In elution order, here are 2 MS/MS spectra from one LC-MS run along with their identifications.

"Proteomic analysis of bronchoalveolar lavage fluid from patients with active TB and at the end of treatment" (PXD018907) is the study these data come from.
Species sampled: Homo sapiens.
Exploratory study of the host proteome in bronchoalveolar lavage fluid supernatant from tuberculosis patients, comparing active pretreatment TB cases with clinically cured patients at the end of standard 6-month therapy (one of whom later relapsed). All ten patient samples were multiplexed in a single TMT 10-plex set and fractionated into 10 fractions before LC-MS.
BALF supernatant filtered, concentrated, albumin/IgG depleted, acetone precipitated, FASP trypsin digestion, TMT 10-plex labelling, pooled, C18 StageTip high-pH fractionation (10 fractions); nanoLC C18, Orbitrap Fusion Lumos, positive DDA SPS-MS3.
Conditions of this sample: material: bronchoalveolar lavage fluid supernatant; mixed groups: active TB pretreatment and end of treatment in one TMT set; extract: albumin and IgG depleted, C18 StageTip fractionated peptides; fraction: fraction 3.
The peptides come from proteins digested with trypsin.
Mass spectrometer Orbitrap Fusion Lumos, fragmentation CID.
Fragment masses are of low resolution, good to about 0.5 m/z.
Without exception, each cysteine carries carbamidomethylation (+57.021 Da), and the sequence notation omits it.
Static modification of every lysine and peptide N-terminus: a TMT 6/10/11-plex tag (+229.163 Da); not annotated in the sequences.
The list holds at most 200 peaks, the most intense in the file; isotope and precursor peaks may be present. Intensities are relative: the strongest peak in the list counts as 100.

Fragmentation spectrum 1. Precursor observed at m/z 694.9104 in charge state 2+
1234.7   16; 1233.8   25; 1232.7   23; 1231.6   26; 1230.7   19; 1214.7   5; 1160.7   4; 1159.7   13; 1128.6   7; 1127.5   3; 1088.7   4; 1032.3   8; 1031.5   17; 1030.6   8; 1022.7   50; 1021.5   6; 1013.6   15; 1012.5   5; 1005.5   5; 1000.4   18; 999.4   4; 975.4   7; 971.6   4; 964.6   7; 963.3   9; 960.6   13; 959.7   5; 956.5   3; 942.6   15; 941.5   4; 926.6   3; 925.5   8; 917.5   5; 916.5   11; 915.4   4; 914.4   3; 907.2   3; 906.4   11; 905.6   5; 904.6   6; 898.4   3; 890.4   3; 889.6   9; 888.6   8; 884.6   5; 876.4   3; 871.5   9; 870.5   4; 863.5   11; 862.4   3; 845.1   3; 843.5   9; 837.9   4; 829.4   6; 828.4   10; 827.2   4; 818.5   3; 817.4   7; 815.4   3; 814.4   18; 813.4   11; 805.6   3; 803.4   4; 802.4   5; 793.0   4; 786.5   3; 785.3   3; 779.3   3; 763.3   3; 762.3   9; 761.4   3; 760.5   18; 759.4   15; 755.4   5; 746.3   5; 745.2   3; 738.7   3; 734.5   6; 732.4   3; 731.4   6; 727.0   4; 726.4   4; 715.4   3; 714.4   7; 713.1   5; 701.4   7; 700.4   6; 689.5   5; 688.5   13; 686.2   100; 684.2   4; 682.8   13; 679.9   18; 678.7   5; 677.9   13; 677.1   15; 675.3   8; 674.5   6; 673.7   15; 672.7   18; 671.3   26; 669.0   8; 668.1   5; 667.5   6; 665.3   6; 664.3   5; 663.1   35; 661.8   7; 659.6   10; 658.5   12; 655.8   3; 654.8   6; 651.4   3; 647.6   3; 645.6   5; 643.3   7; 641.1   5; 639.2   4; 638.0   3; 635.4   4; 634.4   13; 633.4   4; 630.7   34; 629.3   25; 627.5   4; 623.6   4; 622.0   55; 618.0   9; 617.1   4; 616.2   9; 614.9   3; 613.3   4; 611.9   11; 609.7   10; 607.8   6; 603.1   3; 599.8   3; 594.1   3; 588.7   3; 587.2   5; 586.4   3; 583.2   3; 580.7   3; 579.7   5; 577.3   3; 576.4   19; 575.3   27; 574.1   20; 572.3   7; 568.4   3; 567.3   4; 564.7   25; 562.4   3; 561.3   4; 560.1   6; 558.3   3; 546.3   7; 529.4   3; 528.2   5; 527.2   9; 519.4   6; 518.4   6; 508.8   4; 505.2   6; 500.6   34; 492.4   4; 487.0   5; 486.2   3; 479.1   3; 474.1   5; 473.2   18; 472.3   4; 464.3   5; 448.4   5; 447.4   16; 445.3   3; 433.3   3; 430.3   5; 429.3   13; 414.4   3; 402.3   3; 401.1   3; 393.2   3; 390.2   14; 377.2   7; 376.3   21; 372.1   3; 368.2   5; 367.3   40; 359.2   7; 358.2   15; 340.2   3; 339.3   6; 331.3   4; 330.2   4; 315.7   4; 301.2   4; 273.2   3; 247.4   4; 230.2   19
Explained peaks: 376.3 y1, 447.4 y2, 518.4 y3, 575.3 y4, 688.5 y5, 759.4 y6, 888.6 y7, 1030.6 y9, 701.4 b5, 814.4 b6, 871.5 b7, 942.6 b8, 1013.6 b9, 358.2 y1-H2O, 429.3 y2-H2O, 473.2 a3, 686.2 p-H2O++, 377.2 y1 isotope, 448.4 y2 isotope, 689.5 y5 isotope, 815.4 b6 isotope
Shortlist:
- EAAEALGAAK, probability 99%
Molecular formula: C55[13C]8H107N13[15N]2O19
Protein: Alkaline phosphatase, placental type (ALPP, P05187)
Location: 37-46

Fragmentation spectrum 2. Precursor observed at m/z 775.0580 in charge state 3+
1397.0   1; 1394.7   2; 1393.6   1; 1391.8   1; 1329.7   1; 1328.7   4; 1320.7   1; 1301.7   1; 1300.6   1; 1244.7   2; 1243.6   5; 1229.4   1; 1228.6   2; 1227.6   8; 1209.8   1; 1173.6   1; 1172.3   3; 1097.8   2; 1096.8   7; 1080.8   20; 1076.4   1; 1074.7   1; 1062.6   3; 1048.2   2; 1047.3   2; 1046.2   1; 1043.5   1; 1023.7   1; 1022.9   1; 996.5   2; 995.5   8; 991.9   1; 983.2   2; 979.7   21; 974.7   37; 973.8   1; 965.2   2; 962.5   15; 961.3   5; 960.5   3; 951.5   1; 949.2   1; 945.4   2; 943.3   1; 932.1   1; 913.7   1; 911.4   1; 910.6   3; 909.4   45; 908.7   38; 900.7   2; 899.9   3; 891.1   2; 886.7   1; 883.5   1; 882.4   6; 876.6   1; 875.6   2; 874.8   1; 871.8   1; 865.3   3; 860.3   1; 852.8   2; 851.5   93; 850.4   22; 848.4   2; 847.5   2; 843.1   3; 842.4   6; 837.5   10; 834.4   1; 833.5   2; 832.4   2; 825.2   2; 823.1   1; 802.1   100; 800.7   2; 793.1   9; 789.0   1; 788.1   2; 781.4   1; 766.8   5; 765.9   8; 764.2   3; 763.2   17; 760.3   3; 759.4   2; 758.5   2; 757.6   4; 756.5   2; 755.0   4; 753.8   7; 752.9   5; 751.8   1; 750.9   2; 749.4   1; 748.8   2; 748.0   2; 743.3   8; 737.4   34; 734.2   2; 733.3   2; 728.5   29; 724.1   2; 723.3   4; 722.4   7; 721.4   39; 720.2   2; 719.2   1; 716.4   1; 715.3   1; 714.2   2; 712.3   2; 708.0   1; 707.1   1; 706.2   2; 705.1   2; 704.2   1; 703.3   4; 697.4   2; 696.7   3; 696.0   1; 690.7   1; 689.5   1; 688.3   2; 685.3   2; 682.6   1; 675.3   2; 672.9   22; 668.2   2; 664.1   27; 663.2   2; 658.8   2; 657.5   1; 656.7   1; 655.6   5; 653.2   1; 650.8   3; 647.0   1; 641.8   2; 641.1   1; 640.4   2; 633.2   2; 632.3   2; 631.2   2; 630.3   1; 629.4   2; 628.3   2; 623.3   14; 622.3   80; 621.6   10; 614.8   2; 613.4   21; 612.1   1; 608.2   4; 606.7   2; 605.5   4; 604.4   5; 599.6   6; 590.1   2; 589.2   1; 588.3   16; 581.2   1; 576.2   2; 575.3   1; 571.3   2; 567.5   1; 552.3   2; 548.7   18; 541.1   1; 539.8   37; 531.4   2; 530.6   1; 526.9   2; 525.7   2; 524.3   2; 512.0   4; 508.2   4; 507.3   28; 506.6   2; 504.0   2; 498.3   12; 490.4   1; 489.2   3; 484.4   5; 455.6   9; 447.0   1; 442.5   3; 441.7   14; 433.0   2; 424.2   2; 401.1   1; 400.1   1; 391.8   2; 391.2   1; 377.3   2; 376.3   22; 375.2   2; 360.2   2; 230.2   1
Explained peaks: 376.3 y1, 507.3 y2, 622.3 y3, 721.4 y4, 850.4 y5, 1227.6 y8, 1328.7 y9, 424.2 b2, 552.3 b4, 882.4 b7, 441.7 b7++, 995.5 b8, 498.3 b8++, 548.7 b9++, 1243.6 b10, 672.9 b11++, 737.4 b12++, 802.1 b13++, 851.5 b14++, 909.4 b15++, 974.7 b16++, 604.4 y3-H2O, 962.5 y6-NH3, 1062.6 y7-H2O, 539.8 b9-H2O++, 613.4 b10-H2O++, 664.1 b11-H2O++, 728.5 b12-H2O++, 793.1 b13-H2O++, 377.3 y1 isotope, 508.2 y2 isotope, 623.3 y3 isotope, 722.4 y4 isotope, 883.5 b7 isotope, 996.5 b8 isotope, 1228.6 y8 isotope, 1244.7 b10 isotope, 1329.7 y9 isotope
Shortlist:
- GHGATNDLTFTEEVDMK, probability 99%
Molecular formula: C94[13C]8H161N23[15N]2O34S
Protein: Inter-alpha-trypsin inhibitor heavy chain H3 (ITIH3, Q06033)
Location: 521-537